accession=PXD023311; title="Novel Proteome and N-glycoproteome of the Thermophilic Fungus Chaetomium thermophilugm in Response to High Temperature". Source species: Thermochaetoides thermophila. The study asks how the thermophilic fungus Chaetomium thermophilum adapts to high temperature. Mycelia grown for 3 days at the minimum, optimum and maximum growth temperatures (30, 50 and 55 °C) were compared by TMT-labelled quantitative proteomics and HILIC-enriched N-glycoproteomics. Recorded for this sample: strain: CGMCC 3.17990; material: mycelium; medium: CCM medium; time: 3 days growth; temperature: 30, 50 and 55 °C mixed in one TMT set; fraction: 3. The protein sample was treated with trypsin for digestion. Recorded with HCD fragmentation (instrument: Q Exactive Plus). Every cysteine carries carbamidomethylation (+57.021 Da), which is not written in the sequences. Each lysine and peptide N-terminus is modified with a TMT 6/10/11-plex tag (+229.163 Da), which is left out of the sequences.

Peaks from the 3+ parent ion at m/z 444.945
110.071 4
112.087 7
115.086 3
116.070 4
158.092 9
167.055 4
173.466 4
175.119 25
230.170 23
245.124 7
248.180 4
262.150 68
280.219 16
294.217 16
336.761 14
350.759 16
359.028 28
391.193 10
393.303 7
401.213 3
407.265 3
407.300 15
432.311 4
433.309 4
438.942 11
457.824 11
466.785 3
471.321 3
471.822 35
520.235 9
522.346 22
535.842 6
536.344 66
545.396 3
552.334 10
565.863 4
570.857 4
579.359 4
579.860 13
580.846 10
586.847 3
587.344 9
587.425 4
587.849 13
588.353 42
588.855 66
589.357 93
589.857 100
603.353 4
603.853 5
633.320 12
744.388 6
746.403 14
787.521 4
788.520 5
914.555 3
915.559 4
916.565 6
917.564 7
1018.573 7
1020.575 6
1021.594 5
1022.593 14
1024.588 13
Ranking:
1) KIIEESR (prob. 65%)
2) KLLEESR (prob. 35%)
These differ only by I and L, which have the same mass.
Peak labels, taking the likeliest candidate: {"175.119": "y1", "262.150": "y2", "391.193": "y3", "520.235": "y4", "633.320": "y5", "746.403": "y6", "587.425": "b1", "294.217": "b1 2+", "350.759": "b2 2+", "407.300": "b3 2+", "471.822": "b4 2+", "536.344": "b5 2+", "579.860": "b6 2+", "158.092": "y1-NH3", "245.124": "y2-NH3", "570.857": "b6-H2O 2+", "438.942": "precursor-H2O 3+", "112.087": "imm R-NH3", "230.170": "whole tag"}